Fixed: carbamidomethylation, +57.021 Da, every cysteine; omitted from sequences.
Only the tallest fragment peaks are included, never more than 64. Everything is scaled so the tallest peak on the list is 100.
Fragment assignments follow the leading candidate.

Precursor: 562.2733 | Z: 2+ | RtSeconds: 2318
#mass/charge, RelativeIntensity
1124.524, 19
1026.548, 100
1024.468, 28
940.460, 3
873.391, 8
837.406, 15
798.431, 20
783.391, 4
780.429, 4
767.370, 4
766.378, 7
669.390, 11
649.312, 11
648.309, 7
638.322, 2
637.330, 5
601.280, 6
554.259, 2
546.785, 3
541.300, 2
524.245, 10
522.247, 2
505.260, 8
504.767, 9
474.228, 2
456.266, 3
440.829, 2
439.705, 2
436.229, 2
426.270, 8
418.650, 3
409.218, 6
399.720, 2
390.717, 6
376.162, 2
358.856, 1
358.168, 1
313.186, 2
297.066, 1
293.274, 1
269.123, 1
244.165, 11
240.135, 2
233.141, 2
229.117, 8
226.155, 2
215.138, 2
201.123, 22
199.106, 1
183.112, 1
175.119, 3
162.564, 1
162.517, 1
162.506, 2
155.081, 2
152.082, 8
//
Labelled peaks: 175.119 = y1, 409.218 = y3, 524.245 = y4, 637.330 = y5, 766.378 = y6, 837.406 = y7, 358.168 = b4, 474.228 = y8-H2O^2, 269.123 = b3-H2O
Top hit: ASQAEIDSFR (fairly confident)
PTMs: none
Elemental formula: C47H74N14O18
Theoretical neutral mass: 1122.5306 Da
Protein: Phosphoglycerate kinase (LOC113070089, A0A6P6MRK3)
Location: 142-151
Order not fixed by the main ion series: A1-Q3, S8-F9

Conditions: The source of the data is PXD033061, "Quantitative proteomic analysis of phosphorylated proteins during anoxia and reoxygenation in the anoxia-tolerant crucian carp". The sample material stems from Carassius carassius. enzyme=trypsin. The instrument used was Q Exactive.